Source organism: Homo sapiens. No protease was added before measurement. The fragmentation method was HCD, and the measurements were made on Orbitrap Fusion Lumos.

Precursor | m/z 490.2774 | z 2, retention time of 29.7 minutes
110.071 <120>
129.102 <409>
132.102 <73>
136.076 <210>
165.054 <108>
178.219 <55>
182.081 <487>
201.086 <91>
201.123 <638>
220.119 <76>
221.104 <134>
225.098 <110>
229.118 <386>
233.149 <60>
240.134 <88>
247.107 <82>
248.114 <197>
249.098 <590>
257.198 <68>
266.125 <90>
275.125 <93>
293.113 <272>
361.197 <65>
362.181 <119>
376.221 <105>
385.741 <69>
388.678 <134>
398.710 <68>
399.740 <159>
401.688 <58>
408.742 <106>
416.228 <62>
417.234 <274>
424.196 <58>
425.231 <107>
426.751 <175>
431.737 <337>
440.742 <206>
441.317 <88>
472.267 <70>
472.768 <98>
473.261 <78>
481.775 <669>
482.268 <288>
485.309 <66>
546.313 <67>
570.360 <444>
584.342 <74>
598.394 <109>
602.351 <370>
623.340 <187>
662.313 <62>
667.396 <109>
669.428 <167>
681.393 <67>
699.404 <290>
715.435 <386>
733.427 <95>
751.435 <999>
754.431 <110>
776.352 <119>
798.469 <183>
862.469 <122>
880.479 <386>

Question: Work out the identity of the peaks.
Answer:
ion	m/z
y1	182.081
y5	623.340
y6	751.435
y6++	376.221
y7	880.479
y7++	440.742
b2	229.118
b4	485.309
b5	598.394
b6	669.428
b7	798.469
b7++	399.740
y2-H2O	293.113
y6-H2O	733.427
y7-H2O	862.469
y7-H2O++	431.737
a2	201.123
int(AE)	201.086
int(KK)	257.198
int(KKLA)	441.317
Imm-Y	136.076

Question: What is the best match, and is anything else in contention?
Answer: VEKKLAEY (almost certain, 99%)

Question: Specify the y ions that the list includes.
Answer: y1, y5, y6 and y7.

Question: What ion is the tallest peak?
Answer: mz=751.435; ion=y6; description=the last 6 residues (KKLAEY), charge 1+

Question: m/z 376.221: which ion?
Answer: m/z 376.221: y6++, the last 6 residues (KKLAEY), charge 2+.